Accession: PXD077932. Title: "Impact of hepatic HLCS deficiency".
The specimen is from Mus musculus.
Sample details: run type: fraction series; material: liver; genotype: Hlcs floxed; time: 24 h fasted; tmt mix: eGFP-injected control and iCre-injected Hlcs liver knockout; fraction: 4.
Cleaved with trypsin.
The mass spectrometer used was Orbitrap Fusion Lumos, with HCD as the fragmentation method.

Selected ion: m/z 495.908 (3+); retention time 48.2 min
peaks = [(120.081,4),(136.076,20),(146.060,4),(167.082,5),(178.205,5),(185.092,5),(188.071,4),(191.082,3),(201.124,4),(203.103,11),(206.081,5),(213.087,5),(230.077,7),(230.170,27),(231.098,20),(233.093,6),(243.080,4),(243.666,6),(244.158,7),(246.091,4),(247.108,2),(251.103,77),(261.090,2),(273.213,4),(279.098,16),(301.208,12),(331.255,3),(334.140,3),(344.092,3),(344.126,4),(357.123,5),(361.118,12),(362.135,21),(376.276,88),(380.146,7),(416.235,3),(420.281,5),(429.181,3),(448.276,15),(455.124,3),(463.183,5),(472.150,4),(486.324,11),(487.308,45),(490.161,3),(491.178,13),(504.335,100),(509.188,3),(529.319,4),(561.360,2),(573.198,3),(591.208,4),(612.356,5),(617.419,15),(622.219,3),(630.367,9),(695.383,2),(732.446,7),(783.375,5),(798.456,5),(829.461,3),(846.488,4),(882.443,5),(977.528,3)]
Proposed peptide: DYTEMNDLQK(+229.16)
Match probability: 0.99
Runners-up: -
Mods: a TMT 6/10/11-plex tag on K10 | Chemical formula: C60[13C]4H101N14[15N]O23S | Monoisotopic mass: 1484.7020 Da | Matched intensity: 76% | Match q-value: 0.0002 | From protein: Glutathione peroxidase 1 (Gpx1, P11352) | Stretches of unproven order: D1-Y2
Fragment assignments: 136.08 (Imm-Y); 203.10 (int(TE-28)); 213.09 (int(TE-18)); 230.08 (int(ND)); 230.17 (tag ion); 231.10 (int(TE)); 244.16 (y2-17^2); 246.09 (int(MN)); 251.10 (a2); 261.09 (b2-18); 279.10 (b2); 361.12 (int(MND)); 362.14 (b3-18); 376.28 (y1); 380.15 (b3); 486.32 (y2-18); 487.31 (y2-17); 490.16 (int(EMND)); 491.18 (b4-18); 504.34 (y2); 509.19 (b4); 617.42 (y3); 622.22 (b5-18); 732.45 (y4); 829.46 (y5-17); 846.49 (y5); 977.53 (y6)